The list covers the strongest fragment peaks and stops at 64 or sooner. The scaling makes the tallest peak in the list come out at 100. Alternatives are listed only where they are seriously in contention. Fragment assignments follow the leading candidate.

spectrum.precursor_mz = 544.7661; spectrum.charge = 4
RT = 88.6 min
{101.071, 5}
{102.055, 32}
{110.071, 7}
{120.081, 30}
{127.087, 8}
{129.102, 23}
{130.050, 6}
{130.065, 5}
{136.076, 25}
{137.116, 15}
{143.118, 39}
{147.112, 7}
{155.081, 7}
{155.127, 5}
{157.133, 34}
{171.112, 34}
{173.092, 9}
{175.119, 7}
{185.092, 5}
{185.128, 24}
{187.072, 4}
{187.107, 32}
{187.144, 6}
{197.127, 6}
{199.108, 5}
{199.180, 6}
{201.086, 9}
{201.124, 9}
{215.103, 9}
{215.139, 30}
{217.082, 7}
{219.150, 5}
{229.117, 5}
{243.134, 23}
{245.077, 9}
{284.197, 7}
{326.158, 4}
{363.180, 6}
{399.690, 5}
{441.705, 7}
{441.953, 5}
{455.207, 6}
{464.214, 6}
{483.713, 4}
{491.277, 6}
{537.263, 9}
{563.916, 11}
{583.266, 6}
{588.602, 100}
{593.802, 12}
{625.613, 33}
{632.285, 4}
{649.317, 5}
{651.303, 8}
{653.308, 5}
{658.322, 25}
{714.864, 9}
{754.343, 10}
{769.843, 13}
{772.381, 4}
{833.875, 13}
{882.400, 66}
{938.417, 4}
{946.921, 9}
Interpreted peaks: 102.055 -> imm(E) | 120.081 -> imm(F) | 127.087 -> int. PG-CO | 143.118 -> a2 | 155.081 -> int. PG | 157.133 -> int. AI-CO | 171.112 -> b2 | 175.119 -> y1 | 185.128 -> int. AI | 215.139 -> int. IE-CO | 217.082 -> int. DE-CO | 243.134 -> int. IE | 245.077 -> int. DE | 284.197 -> b3 | 326.158 -> y5++ | 363.180 -> y3 | 399.690 -> y6++ | 455.207 -> y7-H2O++ | 464.214 -> y7++ | 491.277 -> y4 | 588.602 -> y15+++ | 651.303 -> y5 | 769.843 -> y12++ | 833.875 -> y14++ | 882.400 -> y15++ | 938.417 -> y16-NH3++ | 946.921 -> y16++
Interpretation: VAIEPGAPRENDEFC(cam)KMGR
P(correct): 0.99
Chemical formula: C91H146N28O30S2 | Explained intensity: 60% | Bonds covered: 11 of 18 | Protein match: Sorbitol dehydrogenase (SORD, Q00796) | Position in protein: 92-110 | Order taken from the database: V1-A2, G6-A7, P8-D12, M17-G18

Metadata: The material is from Homo sapiens. Sample conditions: material: prostate tissue (FFPE radical prostatectomy); extract: whole cell protein extract, SAX fractionated; method: Super-SILAC spike-in reference, Q Exactive. Digested with trypsin. MS2 fragmentation method: HCD.